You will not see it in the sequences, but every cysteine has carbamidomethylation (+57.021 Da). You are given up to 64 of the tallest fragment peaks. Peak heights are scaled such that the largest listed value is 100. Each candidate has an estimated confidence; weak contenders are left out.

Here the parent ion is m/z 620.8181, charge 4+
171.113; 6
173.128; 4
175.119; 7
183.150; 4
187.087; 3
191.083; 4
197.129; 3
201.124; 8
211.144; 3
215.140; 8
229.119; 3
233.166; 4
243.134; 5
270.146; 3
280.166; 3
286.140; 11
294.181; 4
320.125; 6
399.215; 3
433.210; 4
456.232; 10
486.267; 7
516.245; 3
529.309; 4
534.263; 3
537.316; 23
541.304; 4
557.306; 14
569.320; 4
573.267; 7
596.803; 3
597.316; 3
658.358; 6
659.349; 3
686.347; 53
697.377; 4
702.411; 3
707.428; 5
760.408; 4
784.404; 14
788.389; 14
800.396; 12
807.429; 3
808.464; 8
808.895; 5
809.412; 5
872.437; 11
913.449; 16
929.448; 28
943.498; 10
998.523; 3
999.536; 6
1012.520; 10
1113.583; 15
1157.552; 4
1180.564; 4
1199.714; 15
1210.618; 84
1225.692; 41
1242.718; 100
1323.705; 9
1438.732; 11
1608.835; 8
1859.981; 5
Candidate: RIDTAEWGIDLPTVESQLGSHR (confidence 0.99)
PTMs: none
Formula: C107H170N32O36
Error: -0.9 ppm
Share of listed intensity explained: 50%
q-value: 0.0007
From protein: Plectin isoform X1 (plecb, A0A8M9PDC8)
Taxon: Danio rerio
Precursor neutral mass: 2479.243 Da
Fragment ions: 171.113 -> internal GI, 173.128 -> internal TV-28, 175.119 -> y1, 183.150 -> internal LP-28, 201.124 -> internal TV, 211.144 -> internal LP, 229.119 -> internal ID, 286.140 -> internal GID, 399.215 -> y3, 456.232 -> y4, 486.267 -> b4, 529.309 -> a5, 557.306 -> b5, 569.320 -> y5, 596.803 -> y11-18^2, 658.358 -> a6, 686.347 -> b6, 697.377 -> y6, 784.404 -> y7, 872.437 -> b7, 913.449 -> y8, 929.448 -> b8, 1012.520 -> y9, 1157.552 -> b10, 1210.618 -> y11, 1323.705 -> y12, 1438.732 -> y13, 1608.835 -> y15

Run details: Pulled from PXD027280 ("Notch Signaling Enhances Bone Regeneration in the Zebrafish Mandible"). Derived from Danio rerio. Experimental condition: material: regenerating mandible tissue. Digestion of the proteins employed trypsin. Data acquired on Q Exactive HF. Peaks come from MaxQuant's processed lists, in which most multiply charged fragments are given as 1+.